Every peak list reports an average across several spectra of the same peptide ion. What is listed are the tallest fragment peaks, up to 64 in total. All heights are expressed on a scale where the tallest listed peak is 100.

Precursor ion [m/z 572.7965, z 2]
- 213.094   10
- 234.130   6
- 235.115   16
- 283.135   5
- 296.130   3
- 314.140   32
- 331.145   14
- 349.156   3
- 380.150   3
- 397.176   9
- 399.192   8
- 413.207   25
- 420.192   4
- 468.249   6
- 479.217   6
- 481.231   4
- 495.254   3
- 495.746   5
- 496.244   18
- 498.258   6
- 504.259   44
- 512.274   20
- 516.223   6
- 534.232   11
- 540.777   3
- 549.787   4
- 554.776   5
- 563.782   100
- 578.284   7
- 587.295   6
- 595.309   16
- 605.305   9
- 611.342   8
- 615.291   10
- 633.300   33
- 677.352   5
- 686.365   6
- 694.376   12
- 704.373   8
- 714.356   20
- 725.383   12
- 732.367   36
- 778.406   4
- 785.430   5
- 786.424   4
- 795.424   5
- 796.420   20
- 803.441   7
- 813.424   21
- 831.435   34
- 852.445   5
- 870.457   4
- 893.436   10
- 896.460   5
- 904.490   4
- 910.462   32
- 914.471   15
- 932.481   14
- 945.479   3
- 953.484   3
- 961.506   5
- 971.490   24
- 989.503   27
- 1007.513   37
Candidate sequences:
  HPNANVVVTGH: 99%
Mods: none
Cleavages seen: 10 of 10
What each peak is: [(213.09, "y(2)"), (314.14, "y(3)"), (413.21, "y(4)"), (512.27, "y(5)"), (611.34, "y(6)"), (725.38, "y(7)"), (796.42, "y(8)"), (910.46, "y(9)"), (1007.51, "y(10)"), (504.26, "y(10)^2+"), (235.12, "b(2)"), (349.16, "b(3)"), (420.19, "b(4)"), (534.23, "b(5)"), (633.30, "b(6)"), (732.37, "b(7)"), (831.44, "b(8)"), (932.48, "b(9)"), (989.50, "b(10)"), (495.25, "b(10)^2+"), (296.13, "y(3)-H2O"), (778.41, "y(8)-H2O"), (893.44, "y(9)-NH3"), (495.75, "y(10)-NH3^2+"), (331.15, "b(3)-H2O"), (516.22, "b(5)-H2O"), (615.29, "b(6)-H2O"), (714.36, "b(7)-H2O"), (813.42, "b(8)-H2O"), (914.47, "b(9)-H2O"), (971.49, "b(10)-H2O"), (605.31, "a(6)"), (704.37, "a(7)"), (803.44, "a(8)"), (904.49, "a(9)"), (961.51, "a(10)"), (563.78, "prec-H2O^2+"), (283.14, "PNA internal"), (397.18, "PNAN internal"), (399.19, "NANV internal"), (496.24, "PNANV internal"), (595.31, "PNANVV internal")]

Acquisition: Source organism: Zea mays. Fragmentation | CID.